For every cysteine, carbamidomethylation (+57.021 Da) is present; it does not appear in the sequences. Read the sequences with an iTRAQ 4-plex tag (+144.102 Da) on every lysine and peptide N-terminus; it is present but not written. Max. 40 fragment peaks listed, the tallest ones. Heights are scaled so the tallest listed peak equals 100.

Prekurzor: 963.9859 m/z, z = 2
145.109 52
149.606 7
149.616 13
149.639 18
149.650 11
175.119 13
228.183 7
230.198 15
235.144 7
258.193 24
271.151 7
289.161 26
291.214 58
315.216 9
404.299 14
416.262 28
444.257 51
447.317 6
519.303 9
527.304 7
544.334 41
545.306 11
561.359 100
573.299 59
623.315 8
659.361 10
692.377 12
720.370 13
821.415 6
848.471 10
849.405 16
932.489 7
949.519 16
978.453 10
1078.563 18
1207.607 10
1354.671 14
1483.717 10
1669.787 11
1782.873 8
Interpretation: LGEEFEETTADNRK [99%]
Modified residues: only the fixed ones | Elemental formula: C76[13C]6H131N21[15N]2O30 | Monoisotopic mass: 1925.9574 Da | Matched intensity: 81% | Cleavages seen: 11 of 13 | Precursor neutral mass: 1925.957 Da | Order not fixed by the main ion series: T9-D11
Ions assigned: y_1 = 291.214, y_2 = 447.317, y_3 = 561.359, y_6 = 848.471, y_7 = 949.519, y_8 = 1078.563, y_9 = 1207.607, y_10 = 1354.671, y_11 = 1483.717, y_13 = 1669.787, b_1 = 258.193, b_2 = 315.216, b_3 = 444.257, b_4 = 573.299, b_5 = 720.370, b_6 = 849.405, b_7 = 978.453, y_3-NH3 = 544.334, y_4-NH3 = 659.361, y_7-NH3 = 932.489, a_1 = 230.198, a_3 = 416.262, a_4 = 545.306, a_5 = 692.377, a_6 = 821.415, NR internal = 271.151, intact tag = 145.109

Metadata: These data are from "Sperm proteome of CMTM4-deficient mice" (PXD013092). The sample material stems from Mus musculus. Sample conditions: material: sperm; itraq mix: Cmtm4 knockout and wild type. Proteolysis: trypsin. Acquisition was done on Q Exactive.